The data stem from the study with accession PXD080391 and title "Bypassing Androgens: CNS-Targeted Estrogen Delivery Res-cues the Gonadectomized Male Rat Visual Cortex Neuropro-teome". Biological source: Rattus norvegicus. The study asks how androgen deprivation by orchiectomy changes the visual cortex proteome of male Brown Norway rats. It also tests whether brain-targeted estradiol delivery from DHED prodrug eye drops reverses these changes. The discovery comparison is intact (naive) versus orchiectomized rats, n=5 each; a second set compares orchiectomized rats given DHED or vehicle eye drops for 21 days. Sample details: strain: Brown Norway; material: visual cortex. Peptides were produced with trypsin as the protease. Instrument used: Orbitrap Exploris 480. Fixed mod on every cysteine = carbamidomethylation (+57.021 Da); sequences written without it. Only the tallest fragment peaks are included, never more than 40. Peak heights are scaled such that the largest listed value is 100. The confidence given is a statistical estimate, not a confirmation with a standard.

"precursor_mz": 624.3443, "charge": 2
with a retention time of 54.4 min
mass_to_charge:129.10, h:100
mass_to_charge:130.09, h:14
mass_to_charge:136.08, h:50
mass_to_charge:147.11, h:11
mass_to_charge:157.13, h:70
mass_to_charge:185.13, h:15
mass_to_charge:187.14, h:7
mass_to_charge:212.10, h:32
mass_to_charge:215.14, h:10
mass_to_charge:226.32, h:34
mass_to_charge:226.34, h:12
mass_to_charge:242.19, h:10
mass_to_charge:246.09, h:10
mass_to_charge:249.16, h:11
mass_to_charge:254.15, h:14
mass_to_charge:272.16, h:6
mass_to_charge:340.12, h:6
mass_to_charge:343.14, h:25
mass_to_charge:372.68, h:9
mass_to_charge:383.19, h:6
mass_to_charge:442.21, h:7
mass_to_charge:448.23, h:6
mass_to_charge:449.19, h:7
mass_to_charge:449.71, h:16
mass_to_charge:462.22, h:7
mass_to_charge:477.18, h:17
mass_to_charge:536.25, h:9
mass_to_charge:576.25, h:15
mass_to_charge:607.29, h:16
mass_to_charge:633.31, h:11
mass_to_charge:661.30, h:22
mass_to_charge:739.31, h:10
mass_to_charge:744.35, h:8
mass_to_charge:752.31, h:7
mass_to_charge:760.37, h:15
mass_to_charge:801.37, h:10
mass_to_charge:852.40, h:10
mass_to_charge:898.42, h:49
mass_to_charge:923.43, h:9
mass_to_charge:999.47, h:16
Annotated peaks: {"147.11": "y1", "246.09": "b2", "129.10": "y1-H2O", "130.09": "y1-NH3"}
Interpretation: MNEVISLWKK (confidence 60%); else something unlisted (confidence 40%)
Likely co-fragmented peptide: ALSDHHVYLEGTLLKPNM(+15.99)VTPGHACPIK, charge 5, m/z 623.72; its peaks: b2 185.13, b3 272.16, b6 661.30, b7 760.37, b8 923.43